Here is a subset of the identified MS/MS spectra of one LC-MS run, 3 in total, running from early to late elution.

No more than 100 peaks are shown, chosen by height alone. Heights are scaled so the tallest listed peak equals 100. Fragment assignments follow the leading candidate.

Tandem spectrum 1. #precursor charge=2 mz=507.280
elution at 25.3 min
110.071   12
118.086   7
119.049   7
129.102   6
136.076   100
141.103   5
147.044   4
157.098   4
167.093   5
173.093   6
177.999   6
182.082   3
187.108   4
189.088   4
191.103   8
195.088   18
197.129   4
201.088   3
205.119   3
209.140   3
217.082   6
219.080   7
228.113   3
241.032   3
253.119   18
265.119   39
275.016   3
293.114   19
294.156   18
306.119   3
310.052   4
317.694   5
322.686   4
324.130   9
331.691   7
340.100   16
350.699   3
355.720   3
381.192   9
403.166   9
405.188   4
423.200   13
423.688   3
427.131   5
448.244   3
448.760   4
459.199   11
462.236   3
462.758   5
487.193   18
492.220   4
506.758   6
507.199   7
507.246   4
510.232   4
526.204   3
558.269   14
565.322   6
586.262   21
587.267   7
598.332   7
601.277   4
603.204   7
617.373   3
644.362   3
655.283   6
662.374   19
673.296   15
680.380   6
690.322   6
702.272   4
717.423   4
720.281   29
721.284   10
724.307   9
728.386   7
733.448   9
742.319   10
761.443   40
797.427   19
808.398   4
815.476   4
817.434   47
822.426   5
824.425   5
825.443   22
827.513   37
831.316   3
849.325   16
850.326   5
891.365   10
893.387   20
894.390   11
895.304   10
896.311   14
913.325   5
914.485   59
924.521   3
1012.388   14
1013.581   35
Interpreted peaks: imm(H) 110.071, imm(Y) 136.076, b2+ 197.129, y2+ 253.119, b6-H2O++ 322.686, b6++ 331.691, b8++ 462.758, b6-H2O+ 644.362, b6+ 662.374, y6+ 680.380, a7+ 733.448, b7+ 761.443, y7+ 817.434, y8+ 914.485
Plausible peptides:
#1 VPHRATVYA (very strong, 99%)
Modified residues: none
Molecular formula: C46H72N14O12
Protein: Protein arginine N-methyltransferase 7 (PRMT7, Q9NVM4)

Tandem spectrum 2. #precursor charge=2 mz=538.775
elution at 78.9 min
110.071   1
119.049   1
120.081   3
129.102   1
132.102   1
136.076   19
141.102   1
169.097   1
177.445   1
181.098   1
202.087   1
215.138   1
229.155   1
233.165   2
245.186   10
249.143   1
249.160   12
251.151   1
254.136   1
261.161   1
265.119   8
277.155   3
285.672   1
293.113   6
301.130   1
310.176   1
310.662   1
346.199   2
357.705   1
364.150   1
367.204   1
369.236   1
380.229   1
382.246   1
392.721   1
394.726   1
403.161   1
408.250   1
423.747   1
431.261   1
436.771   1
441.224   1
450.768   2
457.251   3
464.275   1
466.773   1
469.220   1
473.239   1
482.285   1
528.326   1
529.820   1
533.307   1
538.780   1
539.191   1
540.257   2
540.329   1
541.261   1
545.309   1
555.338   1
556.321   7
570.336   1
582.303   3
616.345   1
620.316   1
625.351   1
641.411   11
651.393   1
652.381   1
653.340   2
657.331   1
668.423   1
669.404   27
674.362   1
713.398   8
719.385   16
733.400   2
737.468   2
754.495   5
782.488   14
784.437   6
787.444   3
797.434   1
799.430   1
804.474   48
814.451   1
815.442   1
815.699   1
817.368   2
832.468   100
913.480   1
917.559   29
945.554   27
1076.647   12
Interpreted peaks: imm(H) 110.071, y1+ 132.102, imm(Y) 136.076, y2+ 245.186, a2+ 265.119, b2+ 293.113, b3+ 364.150, y3+ 382.246, y7++ 392.721, y4+ 545.309, y5+ 616.345, y6+ 713.398, y7+ 784.437, y8+ 913.480
Plausible peptides:
#1 YEAPAYHLI (very strong, 99%)
Modified residues: none
Molecular formula: C52H73N11O14
Protein: Serine palmitoyltransferase 1 (SPTLC1, O15269)

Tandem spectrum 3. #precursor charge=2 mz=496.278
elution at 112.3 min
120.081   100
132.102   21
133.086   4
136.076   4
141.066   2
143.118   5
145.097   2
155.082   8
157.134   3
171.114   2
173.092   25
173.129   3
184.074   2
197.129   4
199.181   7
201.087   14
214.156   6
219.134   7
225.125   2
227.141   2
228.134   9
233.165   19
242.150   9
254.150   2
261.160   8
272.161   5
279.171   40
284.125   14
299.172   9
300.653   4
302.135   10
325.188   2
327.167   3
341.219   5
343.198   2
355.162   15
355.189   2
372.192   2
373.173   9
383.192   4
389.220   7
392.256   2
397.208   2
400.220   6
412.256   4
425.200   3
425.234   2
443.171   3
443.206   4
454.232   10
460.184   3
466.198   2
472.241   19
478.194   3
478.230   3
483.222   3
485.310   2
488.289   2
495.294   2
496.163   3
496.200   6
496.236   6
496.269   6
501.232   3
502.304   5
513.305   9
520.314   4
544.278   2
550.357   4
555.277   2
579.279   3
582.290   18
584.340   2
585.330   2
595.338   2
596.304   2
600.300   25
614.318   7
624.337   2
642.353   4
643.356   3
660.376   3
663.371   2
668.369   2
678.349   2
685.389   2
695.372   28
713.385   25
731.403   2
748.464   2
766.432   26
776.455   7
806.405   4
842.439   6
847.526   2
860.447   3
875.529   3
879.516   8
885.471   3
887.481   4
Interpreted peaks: imm(F) 120.081, y1+ 132.102, int AV-CO 143.118, int AV 171.114, a2+ 173.092, b2+ 201.087, int QL-CO 214.156, int VQ 228.134, int QL 242.150, int TAV-H2O 254.150, y2-H2O+ 261.160, int TAV 272.161, y2+ 279.171, b3-H2O+ 284.125, int AVQ 299.172, b3+ 302.135, int VQL 341.219, b4-H2O+ 355.162, b4+ 373.173, int QLF 389.220, y3+ 392.256, int TAVQ 400.220, int AVQL 412.256, b5-H2O+ 454.232, b5+ 472.241, int VQLF 488.289, y4-H2O+ 502.304, y4+ 520.314, b6-H2O+ 582.290, b6+ 600.300, a7+ 685.389, b7-H2O+ 695.372, b7+ 713.385, b8-H2O+ 842.439, b8+ 860.447
Plausible peptides:
#1 AETAVQLFI (very strong, 99%)
Modified residues: none
Molecular formula: C46H74N10O14
Protein: Eukaryotic peptide chain release factor subunit 1 (ETF1, P62495)

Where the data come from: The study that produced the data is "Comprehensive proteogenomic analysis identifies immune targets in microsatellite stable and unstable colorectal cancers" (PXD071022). The sample originates from Homo sapiens. Sample details: material: primary tumor tissue (large intestine); clinical group: mucinous adenocarcinoma; extract: HLA class I peptides (W6/32 immunoprecipitation). Protease treatment was omitted before the peptides were measured. Data were collected on Orbitrap Ascend.